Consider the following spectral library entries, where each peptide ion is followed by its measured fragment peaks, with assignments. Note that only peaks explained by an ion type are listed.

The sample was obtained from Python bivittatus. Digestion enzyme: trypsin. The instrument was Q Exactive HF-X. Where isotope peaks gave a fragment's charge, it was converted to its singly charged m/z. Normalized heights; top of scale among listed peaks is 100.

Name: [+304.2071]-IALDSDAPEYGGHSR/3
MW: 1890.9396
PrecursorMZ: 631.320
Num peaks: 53
110.072 24 imm H
112.087 2 imm R-NH3
136.076 8 imm Y
141.102 3 int(AP-CO)
157.133 2 int(AL-CO)
158.092 2 y_1-NH3
169.097 3 int(AP)
175.071 2 int(DS-CO)
175.119 12 y_1
185.056 8 int(DS-H2O)
185.128 3 int(AL)
199.108 21 int(PE-CO)
201.123 2 int(LD-CO)
203.066 7 int(DS)
225.098 2 int(HS)
227.102 20 int(PE)
229.118 9 int(LD)
262.151 5 y_2
298.140 4 int(APE)
300.082 7 int(DSD-H2O)
300.155 6 int(ALD)
305.214 12 tag ion
318.093 4 int(DSD)
382.183 2 y_3-NH3
390.165 2 int(PEY)
390.303 10 a_1
399.209 3 y_3
415.173 2 int(YGGH)
418.298 38 b_1
456.231 5 y_4
489.335 64 b_2
496.226 3 y_5-NH3
513.253 28 y_5
574.425 3 a_3
602.419 35 b_3
641.269 3 int(PEYGGH)
659.289 5 y_6-NH3
676.316 61 y_6
717.446 33 b_4
786.467 4 b_5-H2O
787.346 11 y_7-H2O
804.478 3 b_5
805.359 34 y_7
884.401 3 y_8-H2O
885.387 6 y_8-NH3
901.495 2 b_6-H2O
902.411 100 y_8
919.505 44 b_6
962.549 3 a_7
973.448 11 y_9
990.543 15 b_7
1088.475 4 y_10
1175.505 2 y_11
Reliability: 0.99

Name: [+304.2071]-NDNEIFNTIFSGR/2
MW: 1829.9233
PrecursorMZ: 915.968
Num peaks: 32
112.087 2 imm R-NH3
120.081 7 imm F
158.092 3 y_1-NH3
175.119 9 y_1
232.140 1 y_2
302.146 2 y_3-NH3
305.215 11 tag ion
319.173 2 y_3
419.257 3 b_1
449.214 2 y_4-NH3
466.241 4 y_4
534.284 9 b_2
579.324 2 y_5
648.328 2 b_3
680.373 2 y_6
749.374 1 a_4
777.371 10 b_4
794.415 4 y_7
862.459 1 a_5
890.453 9 b_5
906.963 4 p-H2O(2+)
941.484 6 y_8
1037.522 5 b_6
1054.568 8 y_9
1151.565 1 b_7
1183.610 3 y_10
1234.601 5 b_8-H2O
1252.612 3 b_8
1280.624 3 y_11-NH3
1297.655 20 y_11
1412.678 4 y_12
1830.930 100 p
Reliability: 0.99

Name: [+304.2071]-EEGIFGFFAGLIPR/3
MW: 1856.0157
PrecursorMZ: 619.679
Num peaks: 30
120.081 100 imm F
158.092 2 y_1-NH3
175.119 6 y_1
177.102 5 int(FG-CO)
178.103 1 int(FG-CO) iso1
205.097 4 int(FG)
242.150 3 int(AGL)
255.145 14 y_2-NH3
272.172 11 y_2
276.134 2 int(FAG)
305.214 2 tag ion
352.165 2 int(FGF)
385.255 2 y_3
389.217 2 int(FAGL)
406.261 3 a_1
434.257 15 b_1
498.339 2 y_4
555.362 29 y_5
563.300 3 b_2
626.398 29 y_6
705.412 13 a_4
715.393 2 b_4-H2O
733.404 40 b_4
773.466 10 y_7
880.472 3 b_5
920.534 7 y_8
937.494 35 b_6
977.554 6 y_9
978.557 7 y_9 iso1
1084.562 7 b_7
Reliability: 0.99